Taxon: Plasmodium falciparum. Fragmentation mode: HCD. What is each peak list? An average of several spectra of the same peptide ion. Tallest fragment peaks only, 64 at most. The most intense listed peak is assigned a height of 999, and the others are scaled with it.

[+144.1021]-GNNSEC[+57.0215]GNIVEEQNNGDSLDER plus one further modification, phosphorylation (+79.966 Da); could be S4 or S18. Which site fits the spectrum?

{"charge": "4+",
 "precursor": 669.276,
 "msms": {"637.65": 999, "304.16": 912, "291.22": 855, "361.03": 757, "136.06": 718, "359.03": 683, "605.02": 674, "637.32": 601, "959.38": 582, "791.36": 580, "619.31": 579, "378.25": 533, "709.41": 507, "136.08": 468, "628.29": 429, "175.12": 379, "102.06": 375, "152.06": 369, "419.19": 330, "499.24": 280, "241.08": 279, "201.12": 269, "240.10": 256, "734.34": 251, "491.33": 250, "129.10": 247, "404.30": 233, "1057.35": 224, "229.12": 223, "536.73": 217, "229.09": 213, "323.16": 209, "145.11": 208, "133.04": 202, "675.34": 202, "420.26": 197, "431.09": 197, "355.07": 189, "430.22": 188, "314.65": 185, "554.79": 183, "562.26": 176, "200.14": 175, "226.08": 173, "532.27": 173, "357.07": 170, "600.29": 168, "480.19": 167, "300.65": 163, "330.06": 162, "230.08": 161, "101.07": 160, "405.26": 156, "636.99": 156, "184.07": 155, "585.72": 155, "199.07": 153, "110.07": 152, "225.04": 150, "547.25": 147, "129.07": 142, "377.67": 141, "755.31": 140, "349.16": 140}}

Modification site S4, peptide [+144.1021]-GNNS[+79.9663]EC[+57.0215]GNIVEEQNNGDSLDER. S4 accounts for y5 at 619.31, y6 at 734.34 and y7 at 791.36, which S18 cannot do.

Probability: 99%
Fragment assignments: imm Q = 101.07 | imm E = 102.06 | imm C(cam) = 133.04 | cleaved tag = 145.11 | y1 = 175.12 | y2 = 304.16 | y3 = 419.19 | b3 = 430.22 | b4-H3PO4 = 499.24 | y4 = 532.27 | y5 = 619.31 | b5-H3PO4 = 628.29 | y6 = 734.34 | y7 = 791.36 | b8-H3PO4 = 959.38 | b8 = 1057.35